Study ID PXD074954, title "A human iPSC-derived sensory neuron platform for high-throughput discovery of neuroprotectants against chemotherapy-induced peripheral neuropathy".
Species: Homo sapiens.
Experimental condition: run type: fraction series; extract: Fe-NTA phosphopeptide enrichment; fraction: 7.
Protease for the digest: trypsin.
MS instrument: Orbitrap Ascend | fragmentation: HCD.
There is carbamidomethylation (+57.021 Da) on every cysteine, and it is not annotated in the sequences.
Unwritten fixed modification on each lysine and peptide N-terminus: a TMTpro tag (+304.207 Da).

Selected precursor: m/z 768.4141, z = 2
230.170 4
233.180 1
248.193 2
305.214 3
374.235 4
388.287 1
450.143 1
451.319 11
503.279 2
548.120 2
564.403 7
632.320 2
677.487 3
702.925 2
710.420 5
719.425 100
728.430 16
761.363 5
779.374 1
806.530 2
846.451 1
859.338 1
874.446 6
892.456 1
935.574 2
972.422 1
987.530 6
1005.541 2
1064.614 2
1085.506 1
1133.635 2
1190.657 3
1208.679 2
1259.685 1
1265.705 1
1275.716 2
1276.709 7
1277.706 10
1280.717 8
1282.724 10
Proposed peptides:
* ES(ph)EELLK | 0.45
* ES(ph)EEILK | 0.45
The sequence fits with Ile and with Leu.
Interpreted peaks, assuming the first:
- 719.425: precursor-H3PO4^2
- 451.319: y1
- 564.403: y2
- 874.446: b5-H3PO4
- 987.530: b6-H3PO4
- 761.363: b4-H3PO4
- 677.487: y3
- 305.214: cleaved tag
- 806.530: y4
- 632.320: b3-H3PO4
- 935.574: y5
- 503.279: b2-H3PO4
- 1085.506: b6
- 859.338: b4
- 972.422: b5